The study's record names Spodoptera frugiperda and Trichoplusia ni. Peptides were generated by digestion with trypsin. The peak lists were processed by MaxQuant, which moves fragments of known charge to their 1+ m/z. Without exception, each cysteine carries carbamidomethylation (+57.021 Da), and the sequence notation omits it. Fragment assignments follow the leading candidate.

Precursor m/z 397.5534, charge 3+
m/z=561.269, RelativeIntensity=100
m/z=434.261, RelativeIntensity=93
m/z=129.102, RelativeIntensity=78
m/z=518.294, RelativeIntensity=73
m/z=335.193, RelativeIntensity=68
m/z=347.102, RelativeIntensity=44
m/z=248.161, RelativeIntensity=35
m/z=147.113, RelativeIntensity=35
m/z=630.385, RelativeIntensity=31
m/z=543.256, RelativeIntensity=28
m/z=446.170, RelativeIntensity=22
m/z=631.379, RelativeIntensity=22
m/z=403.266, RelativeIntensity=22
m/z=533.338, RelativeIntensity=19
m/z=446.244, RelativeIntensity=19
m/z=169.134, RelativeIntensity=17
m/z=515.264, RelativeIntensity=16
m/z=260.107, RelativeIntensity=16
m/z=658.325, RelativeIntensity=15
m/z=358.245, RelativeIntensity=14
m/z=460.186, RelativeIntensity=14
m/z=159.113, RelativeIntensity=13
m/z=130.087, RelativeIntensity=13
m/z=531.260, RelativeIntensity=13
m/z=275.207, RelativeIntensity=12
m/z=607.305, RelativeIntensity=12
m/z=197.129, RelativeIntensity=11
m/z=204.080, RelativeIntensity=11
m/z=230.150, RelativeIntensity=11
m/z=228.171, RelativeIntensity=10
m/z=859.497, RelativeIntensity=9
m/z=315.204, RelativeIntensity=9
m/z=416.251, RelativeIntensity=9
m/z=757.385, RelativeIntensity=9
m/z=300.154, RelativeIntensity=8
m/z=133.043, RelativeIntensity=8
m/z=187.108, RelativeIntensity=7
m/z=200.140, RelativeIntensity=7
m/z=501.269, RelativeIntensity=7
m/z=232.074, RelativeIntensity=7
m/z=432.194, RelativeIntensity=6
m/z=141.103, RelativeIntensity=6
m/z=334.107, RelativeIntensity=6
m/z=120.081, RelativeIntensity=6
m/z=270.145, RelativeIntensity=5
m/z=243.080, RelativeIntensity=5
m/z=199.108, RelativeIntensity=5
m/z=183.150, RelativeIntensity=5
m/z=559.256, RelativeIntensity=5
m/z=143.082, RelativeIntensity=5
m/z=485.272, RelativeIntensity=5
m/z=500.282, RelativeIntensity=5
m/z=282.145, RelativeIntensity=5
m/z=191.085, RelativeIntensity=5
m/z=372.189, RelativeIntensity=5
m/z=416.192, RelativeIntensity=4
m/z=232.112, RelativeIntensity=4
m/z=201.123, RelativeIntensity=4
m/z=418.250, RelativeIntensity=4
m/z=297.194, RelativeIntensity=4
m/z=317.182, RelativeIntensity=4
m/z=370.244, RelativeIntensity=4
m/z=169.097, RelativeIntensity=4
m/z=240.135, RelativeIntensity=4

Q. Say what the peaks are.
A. 147.113 is y1 | 248.161 is y2 | 335.193 is y3 | 434.261 is y4 | 630.385 is y6 | 228.171 is b2 | 315.204 is b3 | 446.244 is b4 | 561.269 is b5 | 658.325 is b6 | 129.102 is y1-H2O | 130.087 is y1-NH3 | 230.150 is y2-H2O | 317.182 is y3-H2O | 416.251 is y4-H2O | 297.194 is b3-H2O | 543.256 is b5-H2O | 418.250 is a4 | 159.113 is int(VS-CO) | 169.097 is int(VS-H2O) | 169.134 is int(PV-CO) | 187.108 is int(VS) | 197.129 is int(PV) | 334.107 is int(SMD)

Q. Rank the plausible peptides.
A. KVSMDPVVSTK
Estimated confidence: firm